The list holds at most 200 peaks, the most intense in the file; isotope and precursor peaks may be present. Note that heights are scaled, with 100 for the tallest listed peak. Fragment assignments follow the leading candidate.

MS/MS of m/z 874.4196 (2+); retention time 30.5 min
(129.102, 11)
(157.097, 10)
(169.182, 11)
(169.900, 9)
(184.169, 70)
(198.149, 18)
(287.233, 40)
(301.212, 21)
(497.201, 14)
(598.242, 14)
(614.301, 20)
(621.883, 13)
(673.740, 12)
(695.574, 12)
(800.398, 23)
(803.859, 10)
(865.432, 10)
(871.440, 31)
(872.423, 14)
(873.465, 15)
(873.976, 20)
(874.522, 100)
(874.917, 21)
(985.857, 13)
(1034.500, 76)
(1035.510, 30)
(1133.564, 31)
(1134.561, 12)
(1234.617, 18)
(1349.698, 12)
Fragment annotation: y5 (614.301) | y7 (800.398) | y8 (871.440) | y9 (1034.500) | y10 (1133.564) | y11 (1234.617) | b5-NH3 (497.201) | b6-NH3 (598.242) | a2 (157.097) | y9 isotope (1035.510) | y10 isotope (1134.561)
Sequences that fit:
1. SPTNNTVYASVTHSNR: 90%
Modifications: none
Molecular formula: C72H114N24O27
Monoisotopic mass: 1746.8285 Da
Backbone bonds with an ion: 6 of 15
Taxon: Homo sapiens
Neutral mass: 1746.825 Da
Residues whose order the peaks leave open: S1-N5, S10-V11, T12-R16

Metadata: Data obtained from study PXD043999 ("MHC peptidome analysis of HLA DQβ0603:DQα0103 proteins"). Origin (species): Homo sapiens. Experimental condition: material: EBV-transformed B cell line, HLA-DQ peptidome. Take into account that no protease digestion was applied to these peptides. The instrument in this experiment was Q Exactive; ions were fragmented by HCD.